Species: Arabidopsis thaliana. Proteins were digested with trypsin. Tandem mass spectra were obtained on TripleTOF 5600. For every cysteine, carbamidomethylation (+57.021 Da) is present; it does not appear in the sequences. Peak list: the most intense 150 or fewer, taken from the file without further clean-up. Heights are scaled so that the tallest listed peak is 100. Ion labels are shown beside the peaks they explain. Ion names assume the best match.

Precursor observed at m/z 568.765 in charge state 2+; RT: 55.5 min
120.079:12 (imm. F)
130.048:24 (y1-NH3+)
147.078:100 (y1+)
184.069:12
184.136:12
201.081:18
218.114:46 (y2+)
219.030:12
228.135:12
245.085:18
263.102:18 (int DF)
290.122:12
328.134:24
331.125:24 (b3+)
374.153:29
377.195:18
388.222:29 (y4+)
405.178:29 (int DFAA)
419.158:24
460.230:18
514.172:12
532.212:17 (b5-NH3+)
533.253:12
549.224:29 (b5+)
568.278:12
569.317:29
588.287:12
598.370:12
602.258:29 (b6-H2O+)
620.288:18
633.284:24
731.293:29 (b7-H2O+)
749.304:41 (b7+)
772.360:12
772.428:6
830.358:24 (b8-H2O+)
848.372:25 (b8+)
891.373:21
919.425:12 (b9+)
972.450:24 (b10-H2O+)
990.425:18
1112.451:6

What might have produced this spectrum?
  SQDFAAEVAAQ: 99%

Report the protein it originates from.
Polyprotein of EF-Ts, chloroplastic (PETs, Q9SZD6), residues 719 to 729 (other genes whose proteins hold it: 1).

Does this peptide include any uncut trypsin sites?
None.

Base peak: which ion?
The peak at m/z 147.078 is assigned to y1+, which represents the last residue (Q), charge 1+.